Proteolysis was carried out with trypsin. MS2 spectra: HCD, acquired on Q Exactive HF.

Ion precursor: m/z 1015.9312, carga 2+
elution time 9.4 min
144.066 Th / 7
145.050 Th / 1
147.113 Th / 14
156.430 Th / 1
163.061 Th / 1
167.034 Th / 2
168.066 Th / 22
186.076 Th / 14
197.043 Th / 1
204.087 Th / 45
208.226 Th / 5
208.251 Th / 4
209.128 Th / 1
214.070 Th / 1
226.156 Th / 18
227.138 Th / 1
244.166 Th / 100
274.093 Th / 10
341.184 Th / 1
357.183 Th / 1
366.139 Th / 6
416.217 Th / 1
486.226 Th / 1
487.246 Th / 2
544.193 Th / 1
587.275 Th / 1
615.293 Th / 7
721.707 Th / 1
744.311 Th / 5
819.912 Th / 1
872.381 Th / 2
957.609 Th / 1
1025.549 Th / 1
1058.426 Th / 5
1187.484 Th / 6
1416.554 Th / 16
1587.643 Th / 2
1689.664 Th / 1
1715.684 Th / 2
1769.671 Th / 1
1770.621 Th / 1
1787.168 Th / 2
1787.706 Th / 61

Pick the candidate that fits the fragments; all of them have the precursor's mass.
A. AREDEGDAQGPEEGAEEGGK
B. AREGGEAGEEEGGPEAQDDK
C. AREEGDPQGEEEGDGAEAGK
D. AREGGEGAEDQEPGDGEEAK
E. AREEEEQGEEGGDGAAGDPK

E fits best. b and y ions with a match: 2 for A, 2 for B, 3 for C, 2 for D and 12 for E.

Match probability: 99%
Ions assigned:
147.113 y1
244.166 y2
416.217 y4
487.246 y5
357.183 b3
486.226 b4
744.311 b6
872.381 b7
1058.426 b9
1187.484 b10
1416.554 b13
1787.706 b18
226.156 y2-H2O
227.138 y2-NH3
341.184 y3-H2O
1769.671 b18-H2O